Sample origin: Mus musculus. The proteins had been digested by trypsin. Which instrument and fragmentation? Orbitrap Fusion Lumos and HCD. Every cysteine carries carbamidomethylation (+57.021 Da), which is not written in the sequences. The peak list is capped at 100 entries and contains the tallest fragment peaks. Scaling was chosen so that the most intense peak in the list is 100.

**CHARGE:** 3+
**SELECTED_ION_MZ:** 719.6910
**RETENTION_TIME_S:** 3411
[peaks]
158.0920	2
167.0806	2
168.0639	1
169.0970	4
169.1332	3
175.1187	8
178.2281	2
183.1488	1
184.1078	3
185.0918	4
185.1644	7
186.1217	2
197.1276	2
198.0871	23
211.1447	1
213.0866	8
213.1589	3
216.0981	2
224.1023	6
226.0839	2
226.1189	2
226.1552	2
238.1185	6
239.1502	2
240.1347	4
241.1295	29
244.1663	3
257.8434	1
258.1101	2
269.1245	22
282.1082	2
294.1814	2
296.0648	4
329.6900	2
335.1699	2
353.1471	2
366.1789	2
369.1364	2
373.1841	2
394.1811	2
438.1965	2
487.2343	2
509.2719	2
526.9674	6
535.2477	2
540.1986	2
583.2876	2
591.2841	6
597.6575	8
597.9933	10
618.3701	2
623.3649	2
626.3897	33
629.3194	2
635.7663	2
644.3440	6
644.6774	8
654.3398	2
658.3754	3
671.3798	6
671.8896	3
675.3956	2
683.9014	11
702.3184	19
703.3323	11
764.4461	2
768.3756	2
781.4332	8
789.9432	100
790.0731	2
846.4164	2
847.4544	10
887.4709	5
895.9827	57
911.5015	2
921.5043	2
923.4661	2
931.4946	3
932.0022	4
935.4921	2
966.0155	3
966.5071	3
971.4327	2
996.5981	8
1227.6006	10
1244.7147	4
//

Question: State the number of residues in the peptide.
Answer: The peptide has 19 residues.

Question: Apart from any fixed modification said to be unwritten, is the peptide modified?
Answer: Yes, namely phosphorylation on S3.

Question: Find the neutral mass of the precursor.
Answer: Take the m/z, subtract 1.00728, multiply what remains by 3, and you get 2156.051 Da.

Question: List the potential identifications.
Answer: GAS(ph)APDPDDVRPLKPCLLR, probability 99%

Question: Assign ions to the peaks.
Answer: 175.1187 -> y1, 658.3754 -> y5, 329.6900 -> y5^2, 996.5981 -> y8, 626.3897 -> y10^2, 683.9014 -> y11^2, 789.9432 -> y13^2, 847.4544 -> y14^2, 895.9827 -> y15^2, 931.4946 -> y16^2, 296.0648 -> b3, 158.0920 -> y1-17, 675.3956 -> y11-17^2, 781.4332 -> y13-17^2, 887.4709 -> y15-17^2, 966.0155 -> y17-98^2, 198.0871 -> b3-98, 269.1245 -> b4-98, 366.1789 -> b5-98, 169.0970 -> int(AP), 183.1488 -> int(PL-28), 185.0918 -> int(PD-28), 211.1447 -> int(PL), 213.0866 -> int(PD), 226.1552 -> int(KP), 583.2876 -> int(PDDVR), 932.0022 -> y16^2 13C

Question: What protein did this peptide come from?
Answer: DNA fragmentation factor subunit alpha (Dffa, O54786), residues 6 to 24.

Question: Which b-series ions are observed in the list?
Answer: b3.

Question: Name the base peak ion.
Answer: The peak at m/z 789.9432 belongs to y13^2, i.e. the last 13 residues (PDDVRPLKPCLLR), charge 2+.

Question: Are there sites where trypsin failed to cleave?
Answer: None were missed.